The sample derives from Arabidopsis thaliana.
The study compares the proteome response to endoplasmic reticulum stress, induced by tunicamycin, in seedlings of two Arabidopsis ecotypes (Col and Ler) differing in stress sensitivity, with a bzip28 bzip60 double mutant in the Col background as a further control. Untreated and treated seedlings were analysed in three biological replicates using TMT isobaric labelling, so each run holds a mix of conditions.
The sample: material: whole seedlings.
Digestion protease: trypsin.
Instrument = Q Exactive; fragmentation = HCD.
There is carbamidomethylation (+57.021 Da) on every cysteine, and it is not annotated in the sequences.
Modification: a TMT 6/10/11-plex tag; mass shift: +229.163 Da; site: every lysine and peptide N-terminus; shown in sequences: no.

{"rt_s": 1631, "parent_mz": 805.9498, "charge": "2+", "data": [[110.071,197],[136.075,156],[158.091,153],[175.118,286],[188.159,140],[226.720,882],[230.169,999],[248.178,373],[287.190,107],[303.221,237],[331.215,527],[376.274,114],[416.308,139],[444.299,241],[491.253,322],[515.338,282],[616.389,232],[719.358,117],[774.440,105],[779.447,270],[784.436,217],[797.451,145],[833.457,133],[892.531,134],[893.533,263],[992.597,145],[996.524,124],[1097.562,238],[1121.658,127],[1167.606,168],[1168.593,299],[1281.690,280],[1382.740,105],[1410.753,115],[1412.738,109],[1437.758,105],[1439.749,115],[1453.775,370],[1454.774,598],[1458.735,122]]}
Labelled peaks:
175.118	y(1)
491.253	y(5)
719.358	y(7)
1167.606	y(11)
331.215	b(1)
444.299	b(2)
515.338	b(3)
616.389	b(4)
779.447	b(5)
892.531	b(6)
158.091	y(1)-17
303.221	a(1)
416.308	a(2)
136.075	imm(Y)
230.169	whole tag
Suggested sequence: TIATYIVEGGTTR, probability 0.99
Mods: only the fixed ones; Precursor error: -1.7 ppm; Share of listed intensity explained: 44%; Backbone bonds with an ion: 8 of 12; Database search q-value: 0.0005; Precursor neutral mass: 1609.885 Da; Cleavage: one end was not made by the enzyme